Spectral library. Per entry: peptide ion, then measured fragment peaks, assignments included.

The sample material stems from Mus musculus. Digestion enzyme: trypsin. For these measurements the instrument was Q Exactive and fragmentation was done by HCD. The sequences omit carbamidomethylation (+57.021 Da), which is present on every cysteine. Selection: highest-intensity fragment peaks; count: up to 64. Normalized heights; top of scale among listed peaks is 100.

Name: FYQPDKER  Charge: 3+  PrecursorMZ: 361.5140
x=101.071; intensity=5; ion=imm. Q
x=102.055; intensity=1; ion=imm. E
x=103.055; intensity=4
x=107.967; intensity=1
x=110.072; intensity=4
x=120.081; intensity=100; ion=imm. F
x=129.102; intensity=10
x=136.065; intensity=2
x=136.076; intensity=49; ion=imm. Y
x=145.097; intensity=1
x=150.988; intensity=2
x=168.999; intensity=20
x=175.118; intensity=9; ion=y(1)
x=176.020; intensity=1
x=181.062; intensity=1
x=181.097; intensity=20
x=194.031; intensity=8
x=203.022; intensity=2
x=209.092; intensity=2
x=213.087; intensity=2; ion=internal-PD
x=216.011; intensity=1
x=226.118; intensity=1; ion=internal-QP
x=232.076; intensity=1
x=250.086; intensity=1
x=275.102; intensity=4
x=283.143; intensity=8; ion=a(2)
x=292.129; intensity=10; ion=internal-YQ
x=304.161; intensity=2; ion=y(2)
x=322.671; intensity=11; ion=y(5)++
x=344.986; intensity=1
x=377.695; intensity=12; ion=y(6)-H2O++
x=378.190; intensity=18; ion=y(6)-NH3++
x=432.257; intensity=10; ion=y(3)
x=450.713; intensity=5
x=468.234; intensity=3; ion=y(7)++
x=547.283; intensity=5; ion=y(4)
x=598.430; intensity=1
x=644.336; intensity=34; ion=y(5)
Estimated probability: 99%

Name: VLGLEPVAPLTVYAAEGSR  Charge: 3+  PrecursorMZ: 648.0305
x=100.454; intensity=6
x=101.071; intensity=7
x=107.967; intensity=6
x=119.050; intensity=10
x=120.081; intensity=76
x=129.103; intensity=31
x=130.086; intensity=8
x=130.097; intensity=6
x=136.076; intensity=100; ion=imm. Y
x=173.128; intensity=14
x=175.119; intensity=9; ion=y(1)
x=182.815; intensity=8
x=185.165; intensity=22; ion=a(2)
x=213.160; intensity=8; ion=b(2)
x=214.120; intensity=5
x=253.167; intensity=6
x=270.182; intensity=6; ion=b(3)
x=294.180; intensity=12
x=319.173; intensity=12; ion=y(3)
x=448.214; intensity=11; ion=y(4)
x=492.224; intensity=11
x=506.104; intensity=7
x=512.307; intensity=10; ion=b(5)
x=519.252; intensity=34; ion=y(5)
x=590.290; intensity=50; ion=y(6)
x=612.904; intensity=8
x=641.416; intensity=12
x=706.319; intensity=45
x=753.354; intensity=57; ion=y(7)
x=779.446; intensity=8
x=810.477; intensity=30
x=819.397; intensity=39
x=852.418; intensity=8; ion=y(8)
x=953.459; intensity=14
Estimated probability: 90%

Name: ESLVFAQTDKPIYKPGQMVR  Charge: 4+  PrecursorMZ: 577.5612
x=101.071; intensity=24; ion=imm. Q
x=102.055; intensity=22; ion=a(1)
x=120.081; intensity=97; ion=imm. F
x=126.055; intensity=11
x=129.102; intensity=93
x=130.086; intensity=9
x=136.075; intensity=16; ion=imm. Y
x=147.113; intensity=14
x=171.077; intensity=12
x=175.119; intensity=11; ion=y(1)
x=183.076; intensity=9
x=183.149; intensity=11
x=185.165; intensity=65
x=189.087; intensity=14; ion=a(2)
x=191.118; intensity=21
x=199.072; intensity=19; ion=b(2)-H2O
x=200.103; intensity=14
x=201.124; intensity=10
x=211.145; intensity=10
x=213.160; intensity=33
x=217.082; intensity=16; ion=b(2)
x=219.113; intensity=13
x=219.149; intensity=23
x=244.166; intensity=90
x=247.144; intensity=13
x=266.149; intensity=9
x=292.166; intensity=15
x=312.155; intensity=25; ion=b(3)-H2O
x=344.183; intensity=31; ion=y(6)++
x=355.070; intensity=11
x=369.177; intensity=9
x=383.228; intensity=23
x=411.225; intensity=19; ion=b(4)-H2O
x=426.208; intensity=14
x=520.784; intensity=24
x=524.735; intensity=10
x=525.278; intensity=15
x=548.293; intensity=11
x=548.631; intensity=16
x=571.974; intensity=10
x=590.307; intensity=10; ion=y(5)
x=594.832; intensity=25; ion=y(10)++
x=621.320; intensity=10
x=621.662; intensity=9
x=627.001; intensity=35; ion=y(16)+++
x=627.335; intensity=61; ion=y(16)+++ isotope
x=658.876; intensity=13; ion=y(11)++
x=660.024; intensity=9; ion=y(17)+++
x=672.335; intensity=20
x=687.359; intensity=100; ion=y(6)
x=707.353; intensity=9
x=766.916; intensity=19; ion=y(13)++
x=767.418; intensity=23; ion=y(13)++ isotope
x=797.395; intensity=20
x=811.403; intensity=10
x=822.430; intensity=15; ion=y(14)-NH3++
x=831.437; intensity=10
x=866.458; intensity=14; ion=y(15)++
x=901.467; intensity=10
x=910.492; intensity=22
x=939.449; intensity=14
x=940.456; intensity=38
x=943.505; intensity=10
x=1188.652; intensity=12; ion=y(10)
Estimated probability: 99%

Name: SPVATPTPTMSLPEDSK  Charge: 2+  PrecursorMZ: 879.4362
x=121.676; intensity=4
x=129.102; intensity=7; ion=y(1)-H2O
x=136.076; intensity=9
x=138.055; intensity=5
x=147.113; intensity=5; ion=y(1)
x=157.097; intensity=22; ion=a(2)
x=169.134; intensity=7; ion=internal-PV-CO
x=171.112; intensity=6; ion=internal-VA
x=174.889; intensity=4
x=185.092; intensity=25; ion=b(2)
x=197.128; intensity=8; ion=internal-PV
x=199.108; intensity=6; ion=internal-TP
x=234.145; intensity=11; ion=y(2)
x=266.150; intensity=11; ion=b(3)-H2O
x=267.388; intensity=5
x=268.165; intensity=11; ion=internal-PVA
x=284.161; intensity=51; ion=b(3)
x=311.806; intensity=5
x=340.184; intensity=6; ion=internal-LPE
x=355.196; intensity=50; ion=b(4)
x=369.214; intensity=6; ion=internal-PVAT
x=393.209; intensity=5
x=420.223; intensity=8
x=428.252; intensity=6; ion=a(5)
x=438.235; intensity=28; ion=b(5)-H2O
x=456.246; intensity=52; ion=b(5)
x=525.214; intensity=5
x=553.259; intensity=6
x=575.269; intensity=58; ion=y(5)
x=642.890; intensity=5
x=688.351; intensity=6; ion=y(6)
x=775.392; intensity=6; ion=y(7)
x=870.427; intensity=9; ion=parent-H2O++
x=917.708; intensity=5
x=1104.518; intensity=18; ion=y(10)
x=1302.344; intensity=7
x=1302.622; intensity=100; ion=y(12)
x=1304.612; intensity=21
x=1396.375; intensity=5
x=1403.677; intensity=19; ion=y(13)
x=1448.325; intensity=7
x=1474.701; intensity=7; ion=y(14)
x=1475.706; intensity=9; ion=y(14) isotope
Estimated probability: 99%

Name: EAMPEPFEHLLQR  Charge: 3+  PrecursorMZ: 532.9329
x=102.055; intensity=22; ion=a(1)
x=104.053; intensity=62; ion=imm. M
x=110.072; intensity=18; ion=imm. H
x=119.086; intensity=8
x=120.081; intensity=6; ion=imm. F
x=129.055; intensity=18
x=129.102; intensity=30
x=130.087; intensity=17
x=135.081; intensity=41
x=147.113; intensity=23
x=155.082; intensity=9
x=165.076; intensity=44
x=167.056; intensity=17
x=173.092; intensity=33; ion=a(2)
x=175.119; intensity=6; ion=y(1)
x=183.077; intensity=6; ion=b(2)-H2O
x=184.049; intensity=17
x=191.100; intensity=4
x=199.108; intensity=29
x=201.087; intensity=45; ion=b(2)
x=217.134; intensity=6
x=221.084; intensity=6
x=221.128; intensity=5
x=225.043; intensity=21
x=227.103; intensity=36
x=233.075; intensity=79
x=239.096; intensity=48
x=251.084; intensity=6
x=279.619; intensity=4
x=295.102; intensity=6
x=299.062; intensity=25
x=299.147; intensity=6
x=318.123; intensity=8
x=321.131; intensity=100
x=337.096; intensity=17
x=374.168; intensity=6; ion=internal-EPF
x=400.089; intensity=29
x=401.723; intensity=9
x=402.225; intensity=16
x=416.260; intensity=8; ion=y(3)
x=422.557; intensity=18; ion=y(10)+++
x=471.764; intensity=7; ion=y(7)++
x=499.302; intensity=5
x=520.289; intensity=77; ion=y(8)++
x=529.348; intensity=5; ion=y(4)
x=575.803; intensity=27; ion=y(9)-H2O++
x=602.707; intensity=5
x=630.339; intensity=7
x=633.335; intensity=20; ion=y(10)++
x=666.403; intensity=9; ion=y(5)
x=784.986; intensity=5
x=795.430; intensity=8
x=1039.569; intensity=31; ion=y(8)
x=1040.559; intensity=15
Estimated probability: 99%